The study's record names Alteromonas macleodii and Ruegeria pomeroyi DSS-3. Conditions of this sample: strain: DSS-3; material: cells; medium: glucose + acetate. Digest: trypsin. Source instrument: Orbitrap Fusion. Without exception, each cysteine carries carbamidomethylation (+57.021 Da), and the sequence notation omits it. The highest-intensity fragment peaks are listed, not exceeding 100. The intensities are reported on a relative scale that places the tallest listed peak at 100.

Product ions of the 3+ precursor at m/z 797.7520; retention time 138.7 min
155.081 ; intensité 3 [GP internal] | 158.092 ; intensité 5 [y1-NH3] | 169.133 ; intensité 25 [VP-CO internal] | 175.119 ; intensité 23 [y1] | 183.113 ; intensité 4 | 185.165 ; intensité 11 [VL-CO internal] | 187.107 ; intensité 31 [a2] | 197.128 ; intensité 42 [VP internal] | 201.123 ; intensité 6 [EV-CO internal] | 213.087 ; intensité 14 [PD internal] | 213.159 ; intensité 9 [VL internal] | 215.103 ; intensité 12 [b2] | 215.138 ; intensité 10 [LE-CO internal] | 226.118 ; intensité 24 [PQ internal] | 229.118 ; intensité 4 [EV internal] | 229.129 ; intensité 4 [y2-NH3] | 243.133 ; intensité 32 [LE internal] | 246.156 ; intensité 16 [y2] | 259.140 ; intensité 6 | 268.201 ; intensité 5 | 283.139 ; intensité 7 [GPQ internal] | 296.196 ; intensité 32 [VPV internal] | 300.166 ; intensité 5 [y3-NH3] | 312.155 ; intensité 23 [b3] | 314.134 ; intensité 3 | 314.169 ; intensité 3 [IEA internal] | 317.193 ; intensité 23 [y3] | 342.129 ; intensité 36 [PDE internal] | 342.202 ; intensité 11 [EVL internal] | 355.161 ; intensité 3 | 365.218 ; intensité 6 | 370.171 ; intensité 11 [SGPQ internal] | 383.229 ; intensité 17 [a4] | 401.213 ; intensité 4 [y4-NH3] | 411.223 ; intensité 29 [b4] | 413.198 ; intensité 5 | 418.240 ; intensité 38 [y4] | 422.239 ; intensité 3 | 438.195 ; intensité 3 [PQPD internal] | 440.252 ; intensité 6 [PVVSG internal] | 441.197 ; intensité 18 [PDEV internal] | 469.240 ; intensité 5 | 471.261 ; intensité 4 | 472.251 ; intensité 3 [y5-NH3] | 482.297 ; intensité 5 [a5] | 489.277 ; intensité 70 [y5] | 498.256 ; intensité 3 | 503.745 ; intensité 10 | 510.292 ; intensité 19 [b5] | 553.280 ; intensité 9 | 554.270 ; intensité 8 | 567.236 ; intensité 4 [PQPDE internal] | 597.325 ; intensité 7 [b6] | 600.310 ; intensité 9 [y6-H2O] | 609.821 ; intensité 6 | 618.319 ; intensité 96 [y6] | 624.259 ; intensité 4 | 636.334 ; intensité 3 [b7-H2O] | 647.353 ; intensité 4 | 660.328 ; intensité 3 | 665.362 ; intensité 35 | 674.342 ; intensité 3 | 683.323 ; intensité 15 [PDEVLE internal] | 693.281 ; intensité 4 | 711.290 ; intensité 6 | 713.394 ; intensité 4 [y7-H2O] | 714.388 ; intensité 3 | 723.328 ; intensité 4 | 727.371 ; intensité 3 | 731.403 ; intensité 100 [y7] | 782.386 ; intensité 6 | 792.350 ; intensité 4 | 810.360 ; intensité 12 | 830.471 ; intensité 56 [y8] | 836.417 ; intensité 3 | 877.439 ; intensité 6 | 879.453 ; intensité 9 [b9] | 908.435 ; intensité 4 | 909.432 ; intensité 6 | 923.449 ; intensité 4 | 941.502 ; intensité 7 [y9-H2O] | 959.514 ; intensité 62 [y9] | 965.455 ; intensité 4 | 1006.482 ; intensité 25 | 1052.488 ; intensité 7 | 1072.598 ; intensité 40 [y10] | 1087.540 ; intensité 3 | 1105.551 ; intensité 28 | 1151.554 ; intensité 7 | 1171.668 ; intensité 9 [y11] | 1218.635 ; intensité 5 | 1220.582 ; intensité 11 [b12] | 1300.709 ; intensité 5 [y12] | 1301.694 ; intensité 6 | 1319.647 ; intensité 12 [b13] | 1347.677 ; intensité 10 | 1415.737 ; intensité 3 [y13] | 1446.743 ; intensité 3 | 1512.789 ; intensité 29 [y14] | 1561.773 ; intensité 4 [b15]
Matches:
1. DVPVVSGPQPDEVLEVIEATAAR, 99%
Mods: none; Elemental formula: C104H171N27O37; Monoisotopic mass: 2390.2329 Da; Share of listed intensity explained: 79%; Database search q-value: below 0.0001; Neutral mass: 2390.234 Da